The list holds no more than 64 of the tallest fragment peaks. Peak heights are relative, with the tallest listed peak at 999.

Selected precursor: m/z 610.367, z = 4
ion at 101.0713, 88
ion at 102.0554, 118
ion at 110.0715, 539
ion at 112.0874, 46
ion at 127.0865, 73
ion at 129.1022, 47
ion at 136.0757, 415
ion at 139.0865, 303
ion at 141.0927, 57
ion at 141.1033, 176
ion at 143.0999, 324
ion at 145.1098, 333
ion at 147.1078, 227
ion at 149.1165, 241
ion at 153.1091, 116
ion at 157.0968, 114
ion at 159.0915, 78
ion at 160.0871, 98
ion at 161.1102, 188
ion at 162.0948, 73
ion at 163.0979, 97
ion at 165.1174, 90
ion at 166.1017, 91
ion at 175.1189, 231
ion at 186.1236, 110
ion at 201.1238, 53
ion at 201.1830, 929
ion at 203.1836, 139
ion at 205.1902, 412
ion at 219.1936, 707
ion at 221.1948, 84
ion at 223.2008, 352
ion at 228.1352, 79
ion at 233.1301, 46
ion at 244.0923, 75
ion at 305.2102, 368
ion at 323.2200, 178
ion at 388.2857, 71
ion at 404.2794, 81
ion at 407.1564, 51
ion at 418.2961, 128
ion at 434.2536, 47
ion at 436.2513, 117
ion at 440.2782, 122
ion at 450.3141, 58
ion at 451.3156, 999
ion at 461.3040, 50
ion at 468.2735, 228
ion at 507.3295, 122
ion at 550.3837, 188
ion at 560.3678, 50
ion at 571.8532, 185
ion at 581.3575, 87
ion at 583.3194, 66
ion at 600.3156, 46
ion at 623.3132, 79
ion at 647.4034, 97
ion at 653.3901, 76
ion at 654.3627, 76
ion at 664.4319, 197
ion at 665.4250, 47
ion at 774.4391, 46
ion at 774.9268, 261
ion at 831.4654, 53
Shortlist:
1. (itraq8)-YLK(itraq8)EYQDLLNVK(itraq8) (99%)
Mods: an iTRAQ 8-plex tag on the N-terminus, an iTRAQ 8-plex tag on K3 and an iTRAQ 8-plex tag on K12
Peaks accounted for:
ion	m/z
Imm-Q	101.07
Imm-E	102.06
Imm-Y	136.08
cleaved tag	305.21
YQD internal	407.16
a(1)	440.28
y(1)	451.32
b(1)	468.27
b(3)(2+)	507.33
y(2)	550.38
b(4)(2+)	571.85
b(2)	581.36
y(3)-17	647.40
b(5)(2+)	653.39
y(3)	664.43
b(7)(2+)	774.93
b(8)(2+)	831.47

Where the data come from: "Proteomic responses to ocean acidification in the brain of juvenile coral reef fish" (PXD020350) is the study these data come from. Species sampled: Acanthochromis polyacanthus. Recorded for this sample: material: whole brain; time: juvenile, 5 weeks old; extract: protein, tryptic peptides, SCX fractionated; mixed channels: control and elevated CO2 (short-term, long-term, inter-generational) for sensitive and tolerant parental phenotypes. The proteins underwent trypsin digestion. MS instrument: Q Exactive HF.